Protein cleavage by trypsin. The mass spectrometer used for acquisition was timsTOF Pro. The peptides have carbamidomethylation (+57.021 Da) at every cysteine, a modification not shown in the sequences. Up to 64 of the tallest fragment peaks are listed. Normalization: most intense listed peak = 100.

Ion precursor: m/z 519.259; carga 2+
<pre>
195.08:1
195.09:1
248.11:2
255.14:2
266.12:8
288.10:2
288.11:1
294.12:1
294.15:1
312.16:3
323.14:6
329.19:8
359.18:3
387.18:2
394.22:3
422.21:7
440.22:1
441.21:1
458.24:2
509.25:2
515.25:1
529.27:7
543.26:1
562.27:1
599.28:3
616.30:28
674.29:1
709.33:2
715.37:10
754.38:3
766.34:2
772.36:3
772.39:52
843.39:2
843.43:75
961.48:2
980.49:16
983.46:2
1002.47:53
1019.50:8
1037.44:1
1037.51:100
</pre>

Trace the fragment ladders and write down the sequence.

In neutral form, the 2+ precursor at m/z 519.259 has a mass of 1036.503 Da.

y series, read from the C-terminus, beginning at water plus a proton (19.018):
y ion 329.19: +310.17 = a stretch that the mass alone does not identify
y ion 458.24: +129.05 = E
y ion 529.27: +71.03 = A
y ion 616.30: +87.03 = S
y ion 715.37: +99.07 = V
y ion 772.39: +57.02 = G
y ion 843.43: +71.04 = A
y ion 980.49: +137.06 = H
Whole peptide (MH+) minus the last y ion: 57.02 = G

b series | from N-terminus | start H+ (1.007):
b ion 266.12: +265.11 = tentatively H + Q, order unknown
b ion 323.14: +57.02 = G
b ion 422.21: +99.07 = V
b ion 509.25: +87.04 = S
b ion 709.33: +200.08 = tentatively A + E, order unknown
b ion 766.34: +57.01 = G
How far from the last b ion to MH+ minus water? 253.16 = tentatively P + R, order unknown

What the steps support is GHAGVSAEG<253.16>; they leave the rest open.

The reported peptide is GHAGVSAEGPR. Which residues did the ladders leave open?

Gap 253.16 -> PR (253.154)
The whole peptide comes to 1036.505 Da, against 1036.503 measured.

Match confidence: high, 99%
Explained peaks: y3 = 329.19, y4 = 458.24, y5 = 529.27, y6 = 616.30, y7 = 715.37, y8 = 772.39, y9 = 843.43, y10 = 980.49, b3 = 266.12, b4 = 323.14, b5 = 422.21, b6 = 509.25, b8 = 709.33, b9 = 766.34, y2-NH3 = 255.14, y3-NH3 = 312.16, y4-H2O = 440.22, y4-NH3 = 441.21, y6-NH3 = 599.28, y8-H2O = 754.38, b3-H2O = 248.11, b7-H2O = 562.27, a5 = 394.22, p = 1037.51